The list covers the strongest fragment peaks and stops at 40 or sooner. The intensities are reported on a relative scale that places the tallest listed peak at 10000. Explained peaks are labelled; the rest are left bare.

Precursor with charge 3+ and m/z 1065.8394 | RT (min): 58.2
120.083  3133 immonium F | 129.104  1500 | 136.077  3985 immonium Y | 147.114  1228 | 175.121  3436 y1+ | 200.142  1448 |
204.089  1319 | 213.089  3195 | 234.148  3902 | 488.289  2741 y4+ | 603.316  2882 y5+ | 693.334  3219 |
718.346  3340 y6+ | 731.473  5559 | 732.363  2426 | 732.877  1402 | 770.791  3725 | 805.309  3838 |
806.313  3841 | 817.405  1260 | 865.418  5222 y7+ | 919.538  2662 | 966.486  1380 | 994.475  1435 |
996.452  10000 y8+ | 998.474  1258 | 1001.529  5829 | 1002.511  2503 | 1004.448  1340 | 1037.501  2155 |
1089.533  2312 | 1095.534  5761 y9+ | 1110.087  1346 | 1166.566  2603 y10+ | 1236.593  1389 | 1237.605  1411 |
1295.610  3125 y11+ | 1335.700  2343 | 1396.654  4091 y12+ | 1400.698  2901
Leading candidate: GGRIDHGHHEGVAYQ[Deamidated]ALTEAVMFDDAIER
Posterior probability: 0.65
Other candidates: GGRIDHGHHEGVAYQALTEAVMFDDAIER selected as M+1 0.20
Deamidation and a 13C precursor both add about 1 Da.
Source protein: Intestinal-type alkaline phosphatase (ALPI, P09923)
Residues: 331-359
Measured neutral mass: 3194.496 Da

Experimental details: The sample is from Homo sapiens. The spectra were recorded with HCD fragmentation.